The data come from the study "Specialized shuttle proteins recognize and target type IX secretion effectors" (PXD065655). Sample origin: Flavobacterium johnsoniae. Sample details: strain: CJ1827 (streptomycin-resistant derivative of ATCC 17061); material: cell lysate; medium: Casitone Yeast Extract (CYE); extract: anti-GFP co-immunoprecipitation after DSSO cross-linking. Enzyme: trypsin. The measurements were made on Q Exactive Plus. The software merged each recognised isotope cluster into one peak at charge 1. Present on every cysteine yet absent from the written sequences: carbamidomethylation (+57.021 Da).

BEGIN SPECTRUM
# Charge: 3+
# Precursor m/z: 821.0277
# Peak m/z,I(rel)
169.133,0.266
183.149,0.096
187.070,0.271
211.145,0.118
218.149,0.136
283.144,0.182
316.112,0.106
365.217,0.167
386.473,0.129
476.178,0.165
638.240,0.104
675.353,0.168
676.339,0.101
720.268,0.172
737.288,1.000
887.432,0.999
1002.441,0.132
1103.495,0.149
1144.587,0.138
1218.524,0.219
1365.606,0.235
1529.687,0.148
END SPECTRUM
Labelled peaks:
218.149,y2
365.217,y3
675.353,y5
887.432,y7
1002.441,y8
1103.495,y9
1218.524,y10
1365.606,y11
476.178,b4
737.288,b6
720.268,b6-NH3
Likeliest peptide: M(+15.99)VNDFNPVYFDTDPDYFFAK
Reliability: 0.99
Modifications: oxidation on M1; Precursor mass error: -0.3 ppm; Intensity explained: 68%; Backbone bonds with an ion: 10 of 19; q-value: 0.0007; Protein: Transglutaminase-like superfamily protein (SAMN05444388_105216, A0A1M5P328); Location: 190-209; Taxon: Flavobacterium johnsoniae; Precursor neutral mass: 2460.061 Da